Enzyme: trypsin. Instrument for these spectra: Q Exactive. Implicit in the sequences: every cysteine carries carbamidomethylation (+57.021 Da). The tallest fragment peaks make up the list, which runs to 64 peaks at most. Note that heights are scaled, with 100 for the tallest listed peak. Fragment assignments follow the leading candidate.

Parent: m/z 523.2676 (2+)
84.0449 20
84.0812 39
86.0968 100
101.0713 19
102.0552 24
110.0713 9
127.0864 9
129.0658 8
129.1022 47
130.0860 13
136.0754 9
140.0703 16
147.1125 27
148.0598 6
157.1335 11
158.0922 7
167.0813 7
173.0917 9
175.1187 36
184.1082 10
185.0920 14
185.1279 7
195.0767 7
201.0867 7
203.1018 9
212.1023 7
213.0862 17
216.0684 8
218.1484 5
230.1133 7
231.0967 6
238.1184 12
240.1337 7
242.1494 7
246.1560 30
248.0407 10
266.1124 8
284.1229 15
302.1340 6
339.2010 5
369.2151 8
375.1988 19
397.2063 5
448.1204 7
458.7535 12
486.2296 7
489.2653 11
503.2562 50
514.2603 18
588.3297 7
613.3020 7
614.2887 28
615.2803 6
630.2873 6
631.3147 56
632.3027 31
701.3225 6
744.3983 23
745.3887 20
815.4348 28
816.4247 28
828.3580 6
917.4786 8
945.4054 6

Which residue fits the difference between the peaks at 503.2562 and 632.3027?
Gap: 129.0465 | Match: glutamate (E) | Residue mass: 129.0426

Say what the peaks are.
175.1187 y1 +R; 246.1560 y2 +A; 375.1988 y3 +E; 503.2562 y5 +GA; 632.3027 y6 +E; 158.0922 y1-NH3; 486.2296 y5-NH3; 614.2887 y6-H2O; 397.2063 b4-NH3; 514.2603 prec-H2O++; 84.0449 imm. E-H2O; 84.0812 imm. K-NH3; 102.0552 imm. E

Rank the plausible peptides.
KAVDEGAEAR
Certainty: 99%
Could also be: none in contention

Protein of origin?
Fidgetin-like protein 2 (Fignl2, A0A8I6AGW3, Rattus norvegicus), residues 267 to 276.